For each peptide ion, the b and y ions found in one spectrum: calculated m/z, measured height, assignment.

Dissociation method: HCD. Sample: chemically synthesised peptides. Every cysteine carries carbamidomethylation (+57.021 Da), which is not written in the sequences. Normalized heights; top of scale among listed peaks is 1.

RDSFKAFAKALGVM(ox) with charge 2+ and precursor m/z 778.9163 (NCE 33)
166.053=1.00 [y1]
265.122=0.30 [y2]
272.135=0.05 [b2]
435.227=0.07 [y4]
526.288=0.13 [b9++]
526.302=0.13 [y10++]
561.806=0.16 [b10++]
618.348=0.22 [b11++]
634.331=0.07 [b5]
646.859=0.17 [b12++]
696.393=0.31 [b13++]
705.368=0.06 [b6]
852.436=0.07 [b7]
923.473=0.08 [b8]
1051.568=0.16 [b9]
1122.605=0.11 [b10]
1235.690=0.04 [b11]

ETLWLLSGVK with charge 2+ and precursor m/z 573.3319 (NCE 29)
147.113=0.08 [y1]
231.098=0.14 [b2]
246.181=0.02 [y2]
303.203=0.08 [y3]
344.182=0.06 [b3]
390.235=0.28 [y4]
401.745=0.09 [y7++]
458.287=0.06 [y8++]
503.319=0.56 [y5]
530.261=0.03 [b4]
616.403=1.00 [y6]
643.345=0.01 [b5]
802.482=0.84 [y7]
915.566=0.33 [y8]
1016.614=0.03 [y9]

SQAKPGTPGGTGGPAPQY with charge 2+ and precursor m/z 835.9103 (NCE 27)
216.098=0.10 [b2]
287.135=0.12 [b3]
310.140=0.05 [y2]
407.193=1.00 [y3]
415.230=0.04 [b4]
478.230=0.02 [y4]
512.283=0.01 [b5]
548.773=0.01 [b13++]
569.304=0.01 [b6]
575.282=0.07 [y5]
597.299=0.01 [b14++]
632.304=0.03 [y6]
632.818=0.03 [b15++]
670.352=0.18 [b7]
681.344=0.03 [b16++]
689.325=0.03 [y7]
692.846=0.01 [y15++]
728.365=0.02 [y16++]
745.373=0.05 [b17++]
767.405=0.01 [b8]
790.373=0.01 [y8]
792.394=0.01 [y17++]
824.426=0.02 [b9]
847.394=0.01 [y9]
881.448=0.02 [b10]
904.416=0.01 [y10]
982.495=0.04 [b11]
1001.469=0.23 [y11]
1039.517=0.04 [b12]
1096.538=0.11 [b13]
1102.516=0.01 [y12]
1193.591=0.02 [b14]
1256.591=0.21 [y14]
1264.628=0.94 [b15]
1361.681=0.01 [b16]
1384.686=0.02 [y15]
1455.723=0.02 [y16]

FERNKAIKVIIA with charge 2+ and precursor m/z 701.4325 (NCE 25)
203.139=0.03 [y2]
316.223=0.01 [y3]
494.290=0.06 [b8++]
543.386=0.02 [y5]
543.825=0.31 [b9++]
563.377=0.01 [y10++]
600.367=0.81 [b10++]
656.909=1.00 [b11++]
675.357=0.01 [b5]
746.394=0.01 [b6]
859.478=0.06 [b7]
987.573=0.05 [b8]
1086.642=0.03 [b9]
1199.726=0.01 [b10]

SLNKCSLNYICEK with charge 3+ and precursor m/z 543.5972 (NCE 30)
147.113=0.11 [y1]
201.123=0.40 [b2]
275.139=0.01 [y4++]
276.155=0.17 [y2]
302.150=0.01 [b5++]
315.166=0.06 [b3]
345.666=0.02 [b6++]
356.670=0.04 [y5++]
436.186=1.00 [y3]
443.261=0.05 [b4]
459.229=0.02 [b8++]
540.761=0.04 [b9++]
549.270=0.66 [y4]
603.292=0.17 [b5]
657.813=0.13 [y10++]
690.324=0.42 [b6]
712.333=0.58 [y5]
714.834=0.44 [y11++]
803.408=0.11 [b7]
826.376=0.78 [y6]
917.451=0.11 [b8]
939.460=0.08 [y7]
1026.492=0.16 [y8]
1186.523=0.23 [y9]

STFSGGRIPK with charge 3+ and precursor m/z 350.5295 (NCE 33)
147.113=0.23 [y1]
189.087=0.14 [b2]
244.166=0.32 [y2]
314.200=0.07 [y6++]
357.250=0.03 [y3]
357.716=0.27 [y7++]
431.251=0.06 [y8++]
513.351=0.01 [y4]
570.372=0.12 [y5]
627.394=0.59 [y6]
714.426=1.00 [y7]
861.494=0.02 [y8]